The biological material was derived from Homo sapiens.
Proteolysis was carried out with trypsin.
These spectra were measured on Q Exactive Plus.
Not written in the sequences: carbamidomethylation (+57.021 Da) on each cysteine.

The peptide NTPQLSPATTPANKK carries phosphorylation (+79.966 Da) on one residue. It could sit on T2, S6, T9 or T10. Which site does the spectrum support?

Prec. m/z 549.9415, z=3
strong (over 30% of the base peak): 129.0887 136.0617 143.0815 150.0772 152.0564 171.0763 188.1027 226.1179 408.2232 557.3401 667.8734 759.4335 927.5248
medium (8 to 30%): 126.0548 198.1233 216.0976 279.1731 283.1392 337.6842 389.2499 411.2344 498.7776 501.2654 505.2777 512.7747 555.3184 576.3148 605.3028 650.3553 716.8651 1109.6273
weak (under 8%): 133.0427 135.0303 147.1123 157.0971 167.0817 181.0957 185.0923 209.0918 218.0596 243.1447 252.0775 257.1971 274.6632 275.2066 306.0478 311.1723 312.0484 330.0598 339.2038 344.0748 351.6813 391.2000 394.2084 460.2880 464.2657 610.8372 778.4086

Position of the modification: S6. Written out: NTPQLS[+79.9663]PATTPANKK. Evidence: y9^2 at 464.2657, y7 at 759.4335 and y9 at 927.5248. Fits S6. Does not fit T9. The signal assigned to b2 at 216.0976 and y13^2 at 716.8651 is compatible with S6 and not with T2. Evidence: y9^2 at 464.2657, y7 at 759.4335 and y9 at 927.5248. Fits S6. Does not fit T10.

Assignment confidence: 99%
Assignments: 557.3401 [y5], 667.8734 [y13-H3PO4^2], 188.1027 [a2], 927.5248 [y9], 759.4335 [y7], 216.0976 [b2], 1109.6273 [y11-H3PO4], 279.1731 [y5^2], 411.2344 [int(PANK)], 555.3184 [y11-H3PO4^2], 716.8651 [y13^2], 283.1392 [int(PAN)], 389.2499 [y3], 498.7776 [y10-H3PO4^2], 339.2038 [int(PQL)], 147.1123 [y1], 460.2880 [y4], 275.2066 [y2], 464.2657 [y9^2], 257.1971 [y2-H2O]